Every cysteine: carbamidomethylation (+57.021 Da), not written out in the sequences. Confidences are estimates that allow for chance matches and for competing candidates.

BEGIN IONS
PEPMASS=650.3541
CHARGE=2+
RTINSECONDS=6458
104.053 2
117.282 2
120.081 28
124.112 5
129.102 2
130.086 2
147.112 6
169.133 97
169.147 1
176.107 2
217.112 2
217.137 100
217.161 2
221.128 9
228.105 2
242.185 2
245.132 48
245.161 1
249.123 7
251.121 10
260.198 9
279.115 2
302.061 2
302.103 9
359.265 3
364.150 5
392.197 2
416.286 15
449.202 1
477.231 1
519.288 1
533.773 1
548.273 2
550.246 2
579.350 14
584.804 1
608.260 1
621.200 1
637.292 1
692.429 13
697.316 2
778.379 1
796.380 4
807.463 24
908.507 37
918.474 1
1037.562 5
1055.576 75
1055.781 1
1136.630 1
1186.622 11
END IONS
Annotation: 147.112 = y1 +K | 260.198 = y2 +I | 359.265 = y3 +V | 416.286 = y4 +G | 579.350 = y5 +Y | 692.429 = y6 +L | 807.463 = y7 +D | 908.507 = y8 +T | 1055.576 = y9 +F | 1186.622 = y10 +M | 245.132 = b2 +LM | 392.197 = b3 +F | 129.102 = y1-H2O | 130.086 = y1-NH3 | 242.185 = y2-H2O | 1037.562 = y9-H2O | 519.288 = y9-H2O(2+) | 584.804 = y10-H2O(2+) | 217.137 = a2 | 221.128 = int. FT-CO | 249.123 = int. FT | 251.121 = int. MF-CO | 279.115 = int. MF | 364.150 = int. FTD | 449.202 = int. DLYG | 477.231 = int. FTDL | 104.053 = M immonium | 120.081 = F immonium
ID: LMFTDLYGVIK, confident, 99%
Mods: none
Calculated monoisotopic mass: 1298.6944 Da
Explained intensity: 75%
Backbone bonds with an ion: 10 of 10

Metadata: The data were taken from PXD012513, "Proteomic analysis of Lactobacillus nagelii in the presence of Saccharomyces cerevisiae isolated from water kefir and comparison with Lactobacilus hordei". Sample details: organism: Liquorilactobacillus hordei; strain: TMW 1.1822; material: whole culture cells; treatment: none (single culture); time: 10 hour; medium: water kefir medium. Enzyme: trypsin. For these measurements the instrument was Q Exactive HF and fragmentation was done by HCD.